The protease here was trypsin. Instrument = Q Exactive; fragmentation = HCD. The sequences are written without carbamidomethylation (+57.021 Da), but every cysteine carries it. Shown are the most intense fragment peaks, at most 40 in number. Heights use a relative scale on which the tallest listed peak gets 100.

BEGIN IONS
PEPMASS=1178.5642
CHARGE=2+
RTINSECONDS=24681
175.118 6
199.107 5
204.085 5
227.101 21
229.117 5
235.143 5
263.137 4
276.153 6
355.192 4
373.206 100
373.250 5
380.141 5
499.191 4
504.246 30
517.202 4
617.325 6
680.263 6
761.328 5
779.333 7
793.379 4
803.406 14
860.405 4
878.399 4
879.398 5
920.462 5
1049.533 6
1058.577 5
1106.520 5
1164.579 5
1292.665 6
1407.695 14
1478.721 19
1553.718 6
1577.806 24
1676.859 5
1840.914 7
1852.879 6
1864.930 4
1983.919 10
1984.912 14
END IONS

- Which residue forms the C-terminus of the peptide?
  Lysine, symbol K.

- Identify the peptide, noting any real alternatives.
  - GGWSEYVVADKDFVWLMPEK | 99%

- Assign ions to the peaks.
  373.206 y3
504.246 y4
1577.806 y13
227.101 int PE
1478.721 y12
1407.695 y11
803.406 y6
1984.912 b17+i
1983.919 b17
779.333 b7
276.153 y2
1852.879 b16
1553.718 b14
680.263 b6
617.325 y5
1292.665 y10
1049.533 y8
235.143 int YV-CO
761.328 b7-H2O
920.462 y15^2
1676.859 y14
1164.579 y9
199.107 int PE-CO
380.141 int SEY
355.192 y3-H2O
517.202 b5
878.399 b8
499.191 b5-H2O
263.137 int YV

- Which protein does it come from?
  Enoyl reductase (ER) domain-containing protein (TRIADDRAFT_38130, B3S5J1, Trichoplax adhaerens), residues 99 to 118.

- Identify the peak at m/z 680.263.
  For m/z 680.263, the assignment is b6: the first 6 residues (GGWSEY), charge 1+.

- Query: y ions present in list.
  y2, y3, y4, y5, y6, y8, y9, y10, y11, y12, y13, y14 and y15.

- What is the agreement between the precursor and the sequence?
  Error -4.5 ppm vs. calculated m/z 1178.5696.